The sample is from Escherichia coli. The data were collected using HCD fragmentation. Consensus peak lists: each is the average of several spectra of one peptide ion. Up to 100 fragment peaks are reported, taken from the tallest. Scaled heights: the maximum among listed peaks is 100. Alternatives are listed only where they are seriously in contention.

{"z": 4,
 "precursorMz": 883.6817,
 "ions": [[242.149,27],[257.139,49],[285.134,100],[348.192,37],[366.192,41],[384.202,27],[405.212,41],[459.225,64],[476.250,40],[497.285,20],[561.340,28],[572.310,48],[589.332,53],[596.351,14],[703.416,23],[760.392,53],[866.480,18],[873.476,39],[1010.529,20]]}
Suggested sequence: HFVLVDAGFNDLMRPAMYGSYHHISALAADGR, low
Ion assignments: 760.392 [y8], 873.476 [y9], 1010.529 [y10], 285.134 [b2], 384.202 [b3], 497.285 [b4], 596.351 [b5], 366.192 [b3-H2O], 257.139 [a2]